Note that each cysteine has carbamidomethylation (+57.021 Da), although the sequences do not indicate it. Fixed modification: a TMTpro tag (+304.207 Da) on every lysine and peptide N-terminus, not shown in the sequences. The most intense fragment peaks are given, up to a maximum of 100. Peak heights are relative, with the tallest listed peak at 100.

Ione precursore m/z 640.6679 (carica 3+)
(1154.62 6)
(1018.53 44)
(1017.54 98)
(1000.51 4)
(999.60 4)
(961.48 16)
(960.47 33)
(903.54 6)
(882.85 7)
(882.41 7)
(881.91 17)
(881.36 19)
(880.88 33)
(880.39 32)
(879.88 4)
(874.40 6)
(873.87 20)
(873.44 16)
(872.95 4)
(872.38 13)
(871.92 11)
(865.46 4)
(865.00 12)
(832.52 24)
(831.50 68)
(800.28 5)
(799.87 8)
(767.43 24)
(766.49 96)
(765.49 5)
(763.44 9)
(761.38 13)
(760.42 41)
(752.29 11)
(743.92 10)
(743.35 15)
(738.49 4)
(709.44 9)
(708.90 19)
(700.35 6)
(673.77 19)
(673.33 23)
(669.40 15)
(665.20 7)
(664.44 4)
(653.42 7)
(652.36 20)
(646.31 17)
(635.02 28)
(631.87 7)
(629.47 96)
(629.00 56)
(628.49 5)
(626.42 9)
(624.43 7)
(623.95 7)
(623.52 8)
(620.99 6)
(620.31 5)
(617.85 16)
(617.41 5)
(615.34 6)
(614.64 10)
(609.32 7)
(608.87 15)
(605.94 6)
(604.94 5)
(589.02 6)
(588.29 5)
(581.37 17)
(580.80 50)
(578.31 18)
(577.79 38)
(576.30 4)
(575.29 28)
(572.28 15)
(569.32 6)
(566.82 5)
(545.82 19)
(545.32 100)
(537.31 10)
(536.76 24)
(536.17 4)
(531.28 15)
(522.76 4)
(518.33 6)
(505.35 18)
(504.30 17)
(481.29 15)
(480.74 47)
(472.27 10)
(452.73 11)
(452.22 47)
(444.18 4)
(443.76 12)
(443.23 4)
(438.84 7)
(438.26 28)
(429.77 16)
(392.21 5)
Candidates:
1) SLFNHGEANAASIER | near certain
Theoretical neutral mass: 1918.9822 Da
Mass error: -0.2 ppm
Matched intensity: 55%
From protein: Uncharacterized protein (KY5_6407c, A0A291QJ05)
Residues: 479-493
Taxon: Streptomyces formicae
Peaks accounted for: {"392.21": "b1", "452.22": "b5(2+)", "480.74": "y9(2+) or b6(2+)", "504.30": "y4", "505.35": "b2", "545.32": "b7(2+)", "575.29": "y5", "576.30": "y5 iso1", "577.79": "y11(2+)", "580.80": "b8(2+)", "629.00": "b9-18(2+)", "646.31": "y6", "652.36": "b3", "653.42": "b3 iso1", "673.33": "b10(2+)", "738.49": "a4", "743.35": "b12-18(2+) or y7-17", "752.29": "b12(2+)", "760.42": "y7", "761.38": "y7 iso1", "766.49": "b4", "767.43": "b4 iso1", "831.50": "y8", "832.52": "y8 iso1", "873.44": "b14(2+)", "903.54": "b5", "960.47": "y9", "961.48": "y9 iso1", "1000.51": "y10-17", "1017.54": "y10", "1018.53": "y10 iso1", "1154.62": "y11"}

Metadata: Organism: Streptomyces formicae. Sample details: material: whole-cell biomass; medium: SFM agar; time: 5 days growth. For digestion, trypsin was used. For these measurements the instrument was Orbitrap Eclipse and fragmentation was done by CID. Fragment tolerance: 0.5 m/z.